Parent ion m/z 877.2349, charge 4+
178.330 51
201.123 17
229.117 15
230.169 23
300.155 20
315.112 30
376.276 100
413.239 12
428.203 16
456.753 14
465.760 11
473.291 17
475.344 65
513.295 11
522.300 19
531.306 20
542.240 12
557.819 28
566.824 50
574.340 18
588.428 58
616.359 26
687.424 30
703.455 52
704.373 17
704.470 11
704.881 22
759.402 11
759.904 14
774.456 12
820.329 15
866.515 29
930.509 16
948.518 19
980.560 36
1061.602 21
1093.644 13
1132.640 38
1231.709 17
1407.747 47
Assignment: DK[+229.1629]TISSSLAVVDLIDAIQPGC[+57.0215]INYDLVK[+229.1629] (0.75); or K[+229.1629]DTISSSLAVVDLIDAIQPGC[+57.0215]INYDLVK[+229.1629] (0.20)
Precursor neutral mass: 3504.910 Da
Fragment ions, taking the likeliest candidate:
178.330 51 unassigned
201.123 17 IS internal
229.117 15 DL internal
230.169 23 intact tag
300.155 20 IDA internal
315.112 30 PGC[+57.0215] internal
376.276 100 y1
413.239 12 LIDA internal
428.203 16 unassigned
456.753 14 unassigned
465.760 11 b7-18^2
473.291 17 b2
475.344 65 y2
513.295 11 unassigned
522.300 19 b8-18^2
531.306 20 b8^2
542.240 12 PGC[+57.0215]IN internal
557.819 28 b9-18^2
566.824 50 b9^2
574.340 18 b3
588.428 58 y3
616.359 26 b10^2
687.424 30 b4
703.455 52 y4
704.373 17 y10^2
704.470 11 unassigned
704.881 22 y10^2 M+1
759.402 11 y11-18^2
759.904 14 y11-18^2 M+1
774.456 12 b5
820.329 15 unassigned
866.515 29 y5
930.509 16 b7-18
948.518 19 b7
980.560 36 y6
1061.602 21 b8
1093.644 13 y7
1132.640 38 b9
1231.709 17 b10
1407.747 47 y10

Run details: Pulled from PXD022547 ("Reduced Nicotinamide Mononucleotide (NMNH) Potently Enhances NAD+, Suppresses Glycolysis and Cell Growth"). Source species: Homo sapiens. Experimental condition: material: cultured cells. Digest: trypsin. MS2 spectra: HCD, acquired on Orbitrap Fusion Lumos.